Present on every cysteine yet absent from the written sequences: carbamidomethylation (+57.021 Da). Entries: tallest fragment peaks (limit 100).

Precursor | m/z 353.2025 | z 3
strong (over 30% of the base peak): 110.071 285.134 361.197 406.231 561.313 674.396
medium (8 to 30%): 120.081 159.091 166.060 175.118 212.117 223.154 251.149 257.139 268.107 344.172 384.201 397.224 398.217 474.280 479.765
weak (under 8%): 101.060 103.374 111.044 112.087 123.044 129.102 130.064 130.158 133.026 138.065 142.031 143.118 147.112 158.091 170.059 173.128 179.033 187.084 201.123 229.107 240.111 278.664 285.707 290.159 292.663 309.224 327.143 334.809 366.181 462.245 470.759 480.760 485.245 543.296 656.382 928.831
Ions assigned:
175.118: y1
361.197: y2
474.280: y3
561.313: y4
674.396: y5
406.231: y6^2+
479.765: y7^2+
384.201: b3
292.663: b5^2+
158.091: y1-17
344.172: y2-17
656.382: y5-18
397.224: y6-18^2+
470.759: y7-18^2+
173.128: int LS-28
201.123: int LS
223.154: int HL-28
251.149: int HL
257.139: int FH-28
285.134: int FH
398.217: int FHL
485.245: int FHLS
110.071: H immonium
112.087: R-17 immonium
120.081: F immonium
159.091: W immonium
Candidate: VFHLSLWR (very strong, 99%)
Chemical formula: C52H76N14O10 | Monoisotopic mass: 1056.5869 Da | Protein's organism: Homo sapiens

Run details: Origin (species): Homo sapiens. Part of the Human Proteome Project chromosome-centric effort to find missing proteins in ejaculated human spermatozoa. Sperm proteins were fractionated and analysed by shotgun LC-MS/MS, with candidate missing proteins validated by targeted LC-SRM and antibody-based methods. Sample details: material: ejaculated spermatozoa. Protein digestion was performed with trypsin. Fragmentation used: HCD.